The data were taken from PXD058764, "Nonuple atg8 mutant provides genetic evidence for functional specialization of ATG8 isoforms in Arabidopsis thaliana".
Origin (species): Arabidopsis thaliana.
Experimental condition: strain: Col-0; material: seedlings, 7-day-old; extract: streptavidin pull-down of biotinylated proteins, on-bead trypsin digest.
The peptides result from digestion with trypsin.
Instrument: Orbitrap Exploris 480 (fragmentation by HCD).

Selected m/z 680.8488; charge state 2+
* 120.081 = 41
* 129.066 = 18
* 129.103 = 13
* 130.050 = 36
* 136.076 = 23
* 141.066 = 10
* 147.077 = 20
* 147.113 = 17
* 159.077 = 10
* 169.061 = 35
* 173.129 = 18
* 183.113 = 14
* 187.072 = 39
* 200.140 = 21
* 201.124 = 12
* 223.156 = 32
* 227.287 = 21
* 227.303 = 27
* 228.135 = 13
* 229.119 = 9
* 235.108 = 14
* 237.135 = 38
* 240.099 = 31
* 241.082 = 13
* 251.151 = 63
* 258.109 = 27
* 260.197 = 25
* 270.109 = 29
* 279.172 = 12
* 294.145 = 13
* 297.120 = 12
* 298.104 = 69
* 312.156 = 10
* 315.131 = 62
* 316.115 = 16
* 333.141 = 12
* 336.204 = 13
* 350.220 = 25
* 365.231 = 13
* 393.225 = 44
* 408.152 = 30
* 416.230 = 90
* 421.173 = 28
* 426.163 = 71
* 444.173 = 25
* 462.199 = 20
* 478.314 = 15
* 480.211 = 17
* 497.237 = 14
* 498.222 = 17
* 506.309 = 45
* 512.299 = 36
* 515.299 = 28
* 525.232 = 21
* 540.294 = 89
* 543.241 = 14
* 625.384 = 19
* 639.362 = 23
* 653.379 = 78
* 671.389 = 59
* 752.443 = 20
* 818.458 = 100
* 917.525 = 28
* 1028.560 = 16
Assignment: EGEQVFGVVHIF
Estimated probability: 0.99
Chemical formula: C64H93N15O18
Mass error: +0.5 ppm
Bond coverage: 8 of 11
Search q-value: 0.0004
Cleavage: one end was not made by the enzyme
Residues whose order the peaks leave open: E1-G2, G7-V8, I11-F12
Assigned peaks:
- Imm-F, 120.081
- a2, 159.077
- b2-H2O, 169.061
- b2, 187.072
- y2, 279.172
- internal-GEQ-H2O, 297.120
- b3-H2O, 298.104
- internal-GEQ, 315.131
- b3, 316.115
- internal-VVH, 336.204
- internal-VHI, 350.220
- internal-GVVH, 393.225
- y3, 416.230
- b4-H2O, 426.163
- b4, 444.173
- y4, 515.299
- b5-H2O, 525.232
- b5, 543.241
- y6, 671.389
- y7, 818.458
- y8, 917.525
- y9-NH3, 1028.560